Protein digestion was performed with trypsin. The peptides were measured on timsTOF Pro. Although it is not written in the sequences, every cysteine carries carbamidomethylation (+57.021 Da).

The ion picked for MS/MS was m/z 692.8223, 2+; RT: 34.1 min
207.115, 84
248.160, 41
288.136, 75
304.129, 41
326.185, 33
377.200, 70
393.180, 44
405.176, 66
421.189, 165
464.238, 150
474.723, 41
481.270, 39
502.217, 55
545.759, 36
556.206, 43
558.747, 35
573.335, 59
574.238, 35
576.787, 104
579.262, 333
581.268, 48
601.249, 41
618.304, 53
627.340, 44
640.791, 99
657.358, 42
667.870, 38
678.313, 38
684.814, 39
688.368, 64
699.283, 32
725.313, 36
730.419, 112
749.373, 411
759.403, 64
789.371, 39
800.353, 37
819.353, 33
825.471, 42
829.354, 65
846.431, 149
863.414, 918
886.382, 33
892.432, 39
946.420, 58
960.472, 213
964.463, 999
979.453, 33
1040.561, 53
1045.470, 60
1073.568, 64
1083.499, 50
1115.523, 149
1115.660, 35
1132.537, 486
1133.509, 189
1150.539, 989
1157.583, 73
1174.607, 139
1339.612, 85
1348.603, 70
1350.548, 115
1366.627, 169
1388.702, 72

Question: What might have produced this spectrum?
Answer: SFWTNGIDSETK
Probability correct: 0.99

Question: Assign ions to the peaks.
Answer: 207.115 is a2 | 248.160 is y2 | 288.136 is internal WT | 377.200 is y3 | 421.189 is b3 | 464.238 is y4 | 579.262 is y5 | 640.791 is y11-NH3++ | 749.373 is y7 | 789.371 is b7-NH3 | 863.414 is y8 | 964.463 is y9 | 1132.537 is y10-H2O | 1133.509 is y10-NH3 | 1150.539 is y10

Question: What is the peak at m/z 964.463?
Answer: The signal at m/z 964.463 corresponds to y9, namely the last 9 residues (TNGIDSETK), charge 1+.

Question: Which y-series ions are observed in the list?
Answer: y2, y3, y4, y5, y7, y8, y9 and y10.

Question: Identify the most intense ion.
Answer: That's y9 at m/z 964.463, in other words the last 9 residues (TNGIDSETK), charge 1+.